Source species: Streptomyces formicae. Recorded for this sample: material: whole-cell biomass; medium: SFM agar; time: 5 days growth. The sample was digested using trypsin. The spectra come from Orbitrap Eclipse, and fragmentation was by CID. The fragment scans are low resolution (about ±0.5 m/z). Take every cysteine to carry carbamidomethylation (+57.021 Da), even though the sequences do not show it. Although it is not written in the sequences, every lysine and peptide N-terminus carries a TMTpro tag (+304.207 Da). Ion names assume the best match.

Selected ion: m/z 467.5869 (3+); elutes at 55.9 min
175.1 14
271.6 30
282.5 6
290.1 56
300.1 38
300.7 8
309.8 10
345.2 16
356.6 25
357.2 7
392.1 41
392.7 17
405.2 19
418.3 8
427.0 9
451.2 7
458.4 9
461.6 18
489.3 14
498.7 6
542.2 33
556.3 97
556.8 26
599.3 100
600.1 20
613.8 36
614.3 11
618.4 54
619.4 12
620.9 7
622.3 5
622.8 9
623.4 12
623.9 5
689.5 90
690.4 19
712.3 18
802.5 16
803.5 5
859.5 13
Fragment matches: y1+ +R = 175.1, y2+ +D = 290.1, y3+ +D = 405.2, y4+ +H = 542.2, y4++ = 271.6, y5+ +G = 599.3, y5++ = 300.1, y6+ +L = 712.3, y6++ = 356.6, y7++ +A = 392.1, b1+ +L = 418.3, b2+ +A = 489.3, b3+ +E = 618.4, b3++ = 309.8, b4+ +A = 689.5, b4++ = 345.2, b5+ +L = 802.5, b6+ +G = 859.5, b7++ +H = 498.7, b8++ +D = 556.3, b9++ +D = 613.8, p-H2O+++ = 461.6, y5+ isotope = 600.1, b3+ isotope = 619.4, b4+ isotope = 690.4, b5+ isotope = 803.5
Peptide call: LAEALGHDDR
Est. probability: 0.99
Mods: only the fixed ones; Molecular formula: C53[13C]7H98N16[15N]2O20; Mass error: +0.6 ppm; Explained intensity: 85%; Source protein: UDP-glucose 6-dehydrogenase (KY5_3218c, A0A291Q9N8); Measured neutral mass: 1399.739 Da; Order not shown by the fragments: none